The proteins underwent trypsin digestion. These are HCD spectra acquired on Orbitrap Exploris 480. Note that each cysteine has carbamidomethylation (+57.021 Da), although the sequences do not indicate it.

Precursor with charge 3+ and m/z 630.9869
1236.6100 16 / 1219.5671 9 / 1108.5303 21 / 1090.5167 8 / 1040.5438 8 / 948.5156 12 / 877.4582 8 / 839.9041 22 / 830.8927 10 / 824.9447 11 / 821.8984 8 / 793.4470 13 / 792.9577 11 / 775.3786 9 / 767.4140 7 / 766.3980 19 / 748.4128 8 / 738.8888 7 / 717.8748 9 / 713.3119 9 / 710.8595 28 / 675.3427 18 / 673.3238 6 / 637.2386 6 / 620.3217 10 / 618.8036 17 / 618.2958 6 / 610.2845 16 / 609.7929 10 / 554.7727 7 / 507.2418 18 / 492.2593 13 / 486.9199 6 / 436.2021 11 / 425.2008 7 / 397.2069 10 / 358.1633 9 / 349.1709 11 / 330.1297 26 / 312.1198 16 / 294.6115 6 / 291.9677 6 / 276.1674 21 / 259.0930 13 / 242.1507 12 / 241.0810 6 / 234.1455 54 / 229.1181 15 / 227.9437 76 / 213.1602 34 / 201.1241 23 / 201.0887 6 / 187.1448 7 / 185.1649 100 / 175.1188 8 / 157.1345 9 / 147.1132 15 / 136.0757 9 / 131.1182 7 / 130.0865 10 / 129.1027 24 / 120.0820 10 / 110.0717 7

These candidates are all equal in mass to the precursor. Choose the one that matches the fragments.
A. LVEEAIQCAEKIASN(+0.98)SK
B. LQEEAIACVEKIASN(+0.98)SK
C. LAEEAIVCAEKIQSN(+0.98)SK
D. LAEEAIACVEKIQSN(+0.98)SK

It is A, LVEEAIQCAEKIASN(+0.98)SK. b and y ions with a match: 18 for A, 9 for B, 4 for C and 4 for D.

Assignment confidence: very high, 99%
Fragment annotation:
- a2, 185.1649
- y2, 234.1455
- b2, 213.1602
- y13++, 710.8595
- internal EEA, 330.1297
- y1-H2O, 129.1027
- internal VE-CO, 201.1241
- y15++, 839.9041
- y10, 1108.5303
- b7-NH3, 766.3980
- y12++, 675.3427
- y5, 507.2418
- y11++, 618.8036
- y11-NH3++, 610.2845
- y11, 1236.6100
- internal EEA-H2O, 312.1198
- internal VE, 229.1181
- y1, 147.1132
- internal EE, 259.0930
- y9, 948.5156
- internal IQ, 242.1507
- y4, 436.2021
- y3, 349.1709
- y11-H2O++, 609.7929
- y1-NH3, 130.0865
- y6, 620.3217
- y15-H2O++, 830.8927
- internal VEE, 358.1633
- y11-NH3, 1219.5671
- y14++, 775.3786
- y10-H2O, 1090.5167
- y7, 748.4128
- y8, 877.4582
- y10++, 554.7727
- internal EE-H2O, 241.0810
- internal EA, 201.0887